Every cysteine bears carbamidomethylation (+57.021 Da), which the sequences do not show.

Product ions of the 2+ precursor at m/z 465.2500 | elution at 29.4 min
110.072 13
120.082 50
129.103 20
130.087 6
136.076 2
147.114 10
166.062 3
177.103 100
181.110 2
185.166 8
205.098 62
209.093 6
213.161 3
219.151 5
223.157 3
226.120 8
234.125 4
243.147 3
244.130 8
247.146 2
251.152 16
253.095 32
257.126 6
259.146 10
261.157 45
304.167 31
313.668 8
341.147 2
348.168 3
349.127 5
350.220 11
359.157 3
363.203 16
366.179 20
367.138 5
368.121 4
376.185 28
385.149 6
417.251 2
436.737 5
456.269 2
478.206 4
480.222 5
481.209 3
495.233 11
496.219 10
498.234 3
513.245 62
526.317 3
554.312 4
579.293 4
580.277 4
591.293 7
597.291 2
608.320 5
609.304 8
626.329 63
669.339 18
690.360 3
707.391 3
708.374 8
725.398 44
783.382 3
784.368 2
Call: GFVLHDNK, confident
Chemical formula: C42H64N12O12
Precursor mass error: +9.4 ppm
Fragment matches: Imm-H = 110.072, Imm-F = 120.082, y1-H2O+ = 129.103, y1-NH3+ = 130.087, y1+ = 147.114, a2+ = 177.103, VL-CO internal = 185.166, b2+ = 205.098, VL internal = 213.161, FV-CO internal = 219.151, LH-CO internal = 223.157, y2-H2O+ = 243.147, y2-NH3+ = 244.130, FV internal = 247.146, LH internal = 251.152, HD internal = 253.095, y4++ = 257.126, y2+ = 261.157, b3+ = 304.167, y5++ = 313.668, VLH internal = 350.220, y3-NH3+ = 359.157, y6++ = 363.203, LHD internal = 366.179, HDN internal = 367.138, y3+ = 376.185, b4+ = 417.251, y7++ = 436.737, LHDN internal = 480.222, y4-H2O+ = 495.233, y4-NH3+ = 496.219, y4+ = 513.245, a5+ = 526.317, b5+ = 554.312, y5-H2O+ = 608.320, y5-NH3+ = 609.304, y5+ = 626.329, b6+ = 669.339, y6-H2O+ = 707.391, y6-NH3+ = 708.374, y6+ = 725.398, b7+ = 783.382

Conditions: Sampled organism(s): Homo sapiens. Fragmentation mode: HCD.